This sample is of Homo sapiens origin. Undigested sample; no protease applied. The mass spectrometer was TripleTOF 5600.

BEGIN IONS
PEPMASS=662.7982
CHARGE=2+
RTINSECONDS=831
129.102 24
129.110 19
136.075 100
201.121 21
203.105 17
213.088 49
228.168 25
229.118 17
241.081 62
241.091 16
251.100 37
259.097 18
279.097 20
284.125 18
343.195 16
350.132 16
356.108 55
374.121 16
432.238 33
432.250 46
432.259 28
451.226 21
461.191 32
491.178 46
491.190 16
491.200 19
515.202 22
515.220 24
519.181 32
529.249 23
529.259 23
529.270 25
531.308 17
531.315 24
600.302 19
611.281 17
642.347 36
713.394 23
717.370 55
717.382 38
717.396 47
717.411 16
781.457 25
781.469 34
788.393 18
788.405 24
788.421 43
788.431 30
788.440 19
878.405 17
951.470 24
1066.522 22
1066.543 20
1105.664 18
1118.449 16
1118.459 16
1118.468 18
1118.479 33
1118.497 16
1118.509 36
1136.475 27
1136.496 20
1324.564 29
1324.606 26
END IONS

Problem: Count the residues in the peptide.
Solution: The peptide has 12 residues.

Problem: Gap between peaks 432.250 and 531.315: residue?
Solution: The gap comes to 99.065. The residue that fits is valine (V), residue mass 99.068.

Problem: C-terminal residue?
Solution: G, that is, glycine.

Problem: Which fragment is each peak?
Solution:
Imm-Y: 136.075
b2-H2O: 241.081
b2: 259.097
b3-H2O: 356.108
b3: 374.121
y4: 432.250
b4-H2O: 519.181
y5: 531.315
y6-H2O: 642.347
y7: 717.382
y8: 788.421
y9: 951.470
y10: 1066.522
b10-H2O: 1118.468
b10: 1136.475
precursor: 1324.606

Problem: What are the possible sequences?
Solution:
1. EEDYAGEVKDLG, 99%

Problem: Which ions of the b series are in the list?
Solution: b2, b3 and b10.

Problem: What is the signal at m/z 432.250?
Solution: m/z 432.250 is y4: the last 4 residues (KDLG), charge 1+.

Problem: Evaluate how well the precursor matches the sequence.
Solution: A theoretical m/z of 662.7988 puts the error at -0.9 ppm.